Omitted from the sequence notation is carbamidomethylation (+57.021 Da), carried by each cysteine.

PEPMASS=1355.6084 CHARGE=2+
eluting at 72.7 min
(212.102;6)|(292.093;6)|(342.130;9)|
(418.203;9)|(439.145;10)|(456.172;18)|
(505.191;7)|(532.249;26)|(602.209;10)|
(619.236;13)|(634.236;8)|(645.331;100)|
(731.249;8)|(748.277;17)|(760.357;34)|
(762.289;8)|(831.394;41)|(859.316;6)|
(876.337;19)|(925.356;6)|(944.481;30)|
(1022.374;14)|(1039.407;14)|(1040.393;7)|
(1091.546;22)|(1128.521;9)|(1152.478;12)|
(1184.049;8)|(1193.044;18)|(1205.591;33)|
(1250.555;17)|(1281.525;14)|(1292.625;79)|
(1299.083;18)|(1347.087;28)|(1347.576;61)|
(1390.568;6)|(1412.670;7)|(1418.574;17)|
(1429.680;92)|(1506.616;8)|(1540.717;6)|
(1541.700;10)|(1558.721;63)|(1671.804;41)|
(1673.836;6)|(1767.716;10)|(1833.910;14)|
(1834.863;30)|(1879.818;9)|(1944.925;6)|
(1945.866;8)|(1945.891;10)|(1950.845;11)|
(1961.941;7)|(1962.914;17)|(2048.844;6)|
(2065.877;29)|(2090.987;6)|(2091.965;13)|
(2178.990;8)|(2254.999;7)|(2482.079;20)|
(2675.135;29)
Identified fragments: y(3) +NER 418.20, y(4) +N 532.25, y(5) +I 645.33, y(6) +D 760.36, y(7) +A 831.39, y(8) +L 944.48, y(9) +F 1091.55, y(10) +N 1205.59, y(11) +S 1292.63, y(12) +H 1429.68, y(13) +E 1558.72, y(14) +L 1671.80, y(15) +Y 1834.86, y(16) +Q 1962.91, y(17) +E 2091.97, b(2) +NP 212.10, b(4) +DE 456.17, b(5) +Y 619.24, b(6) +E 748.28, b(7) +Q 876.34, b(8) +Y 1039.41, b(9) +L 1152.48, b(10) +E 1281.53, b(11) +H 1418.57, b(15) 1879.82, b(16) +A 1950.85, b(17) +D 2065.88, y(13)-H2O 1540.72, y(13)-NH3 1541.70, y(16)-H2O 1944.93, y(16)-NH3 1945.89, y(20)-NH3 2482.08, b(4)-NH3 439.15, b(5)-NH3 602.21, b(6)-NH3 731.25, b(7)-NH3 859.32, b(8)-NH3 1022.37, b(17)-NH3 2048.84, precursor-NH3++ 1347.09, int PDE 342.13, int PDEY 505.19, int PDEYE 634.24, int PDEYEQ 762.29
Putative peptide: NPDEYEQYLEHSNFLADINNER 99%
Modifications: none
Chemical formula: C117H168N32O43
Precursor mass error: +2.9 ppm
Backbone bonds with an ion: 17 of 21
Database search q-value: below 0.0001
Observed mass: 2709.202 Da

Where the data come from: The sample under study is from Sordaria macrospora. Conditions of this sample: strain: R19027 (wild type); genotype: wild type; genome: PRJNA391581; material: mycelium; time: 7 days; medium: BMM liquid medium; method: trypsin digestion, pH 8. Peptides were generated by digestion with trypsin.